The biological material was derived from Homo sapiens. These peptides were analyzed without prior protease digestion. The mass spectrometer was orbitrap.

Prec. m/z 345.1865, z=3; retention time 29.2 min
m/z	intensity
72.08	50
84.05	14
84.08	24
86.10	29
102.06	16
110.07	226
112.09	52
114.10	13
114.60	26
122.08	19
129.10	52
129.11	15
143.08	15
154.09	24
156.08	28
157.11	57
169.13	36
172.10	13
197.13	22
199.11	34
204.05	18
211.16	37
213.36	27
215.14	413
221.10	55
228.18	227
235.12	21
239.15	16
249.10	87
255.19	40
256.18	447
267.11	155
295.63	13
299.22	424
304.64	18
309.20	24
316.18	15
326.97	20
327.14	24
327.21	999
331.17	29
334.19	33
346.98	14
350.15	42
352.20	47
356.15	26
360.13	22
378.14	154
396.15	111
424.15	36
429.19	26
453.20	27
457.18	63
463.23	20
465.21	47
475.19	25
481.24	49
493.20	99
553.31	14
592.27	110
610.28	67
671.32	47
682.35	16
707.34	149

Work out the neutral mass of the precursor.
A neutral mass of 1032.538 Da follows from (m/z − 1.00728) × 3.

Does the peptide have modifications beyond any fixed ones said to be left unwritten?
Modifications to report: none.

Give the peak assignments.
| m/z | ion |
|---|---|
| 215.14 | y2 |
| 352.20 | y3 |
| 481.24 | y4 |
| 610.28 | y5 |
| 707.34 | y6 |
| 256.18 | b2 |
| 327.21 | b3 |
| 553.31 | b5 |
| 682.35 | b6 |
| 197.13 | y2-H2O |
| 334.19 | y3-H2O |
| 463.23 | y4-H2O |
| 592.27 | y5-H2O |
| 239.15 | b2-NH3 |
| 309.20 | b3-H2O |
| 129.11 | a1 |
| 228.18 | a2 |
| 299.22 | a3 |
| 235.12 | internal HP |
| 249.10 | internal EH-H2O |
| 267.11 | internal EH |
| 356.15 | internal PEE |
| 378.14 | internal EEH-H2O |
| 396.15 | internal EEH |
| 493.20 | internal PEEH |
| 72.08 | immonium V |
| 84.05 | immonium E-H2O |
| 102.06 | immonium E |
| 110.07 | immonium H |
| 112.09 | immonium R-NH3 |

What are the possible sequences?
RVAPEEHPV [confident]

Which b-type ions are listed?
b2, b3, b5 and b6.